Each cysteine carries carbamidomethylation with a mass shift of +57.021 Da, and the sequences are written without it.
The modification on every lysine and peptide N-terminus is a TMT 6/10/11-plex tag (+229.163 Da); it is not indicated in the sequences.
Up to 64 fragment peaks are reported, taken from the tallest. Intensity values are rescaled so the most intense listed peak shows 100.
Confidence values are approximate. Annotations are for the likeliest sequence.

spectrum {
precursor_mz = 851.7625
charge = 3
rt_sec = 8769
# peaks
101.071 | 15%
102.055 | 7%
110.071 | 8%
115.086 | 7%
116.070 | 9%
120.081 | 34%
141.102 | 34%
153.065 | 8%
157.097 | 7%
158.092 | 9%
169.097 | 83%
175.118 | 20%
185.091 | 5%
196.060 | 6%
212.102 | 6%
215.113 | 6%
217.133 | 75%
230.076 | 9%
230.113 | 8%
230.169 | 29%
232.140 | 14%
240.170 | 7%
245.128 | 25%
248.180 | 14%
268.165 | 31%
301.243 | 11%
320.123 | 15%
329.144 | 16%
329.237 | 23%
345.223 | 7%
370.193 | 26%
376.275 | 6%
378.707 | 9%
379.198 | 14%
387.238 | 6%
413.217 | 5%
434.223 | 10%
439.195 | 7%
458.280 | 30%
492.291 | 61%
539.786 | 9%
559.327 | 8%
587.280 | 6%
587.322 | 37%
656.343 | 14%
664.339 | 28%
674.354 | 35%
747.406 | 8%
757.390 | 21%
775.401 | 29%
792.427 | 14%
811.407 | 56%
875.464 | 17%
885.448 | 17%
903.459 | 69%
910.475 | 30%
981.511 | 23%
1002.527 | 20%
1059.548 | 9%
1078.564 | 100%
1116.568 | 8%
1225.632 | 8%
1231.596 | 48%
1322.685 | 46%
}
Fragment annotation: 175.12 [y1+ +R], 232.14 [y2+ +G], 345.22 [y3+ +L], 492.29 [y4+ +F], 664.34 [y6+ +GD], 811.41 [y7+ +F], 910.48 [y8+ +V], 981.51 [y9+ +A], 1078.56 [y10+ +P], 539.79 [y10++], 1225.63 [y11+ +F], 1322.69 [y12+ +P], 329.24 [b1+ +V], 458.28 [b2+ +E], 587.32 [b3+ +E], 674.35 [b4+ +S], 775.40 [b5+ +T], 903.46 [b6+ +Q], 1002.53 [b7+ +V], 1059.55 [b8+ +G], 1116.57 [b9+ +G], 1231.60 [b10+ +D], 158.09 [y1-NH3+], 215.11 [y2-NH3+], 656.34 [b4-H2O+], 757.39 [b5-H2O+], 885.45 [b6-H2O+], 301.24 [a1+], 559.33 [a3+], 747.41 [a5+], 875.46 [a6+], 141.10 [internal PA-CO], 157.10 [internal VG], 169.10 [internal PA], 212.10 [internal TQ-H2O], 217.13 [internal PF-CO], 230.08 [internal GGD], 230.11 [internal TQ], 245.13 [internal PF], 268.17 [internal PAV], 320.12 [internal FGD], 329.14 [internal VGGD], 413.22 [internal PFPA], 587.28 [internal PAVFGD], 101.07 [imm(Q)], 102.06 [imm(E)], 120.08 [imm(F)], 230.17 [tag ion]
Possible identities:
* VEESTQVGGDPFPAVFGDFLGR - almost certain, 99%
Mods: only the fixed ones; Precursor error: -3.7 ppm; Share of listed intensity explained: 89%; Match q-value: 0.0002; Protein: Filamin-C (Flnc, Q8VHX6); Protein positions: 2208-2229; Protein's organism: Mus musculus; Order not shown by the fragments: G17-D18

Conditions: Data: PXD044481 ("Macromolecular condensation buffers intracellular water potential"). The sample under study is from Mus musculus. The sample: material: primary lung fibroblasts; tmt channels: control, hypoosmotic, hyperosmotic, low temperature, high temperature (duplicates) mixed in one run. Protease for the digest: trypsin. Instrument = Q Exactive; fragmentation = HCD.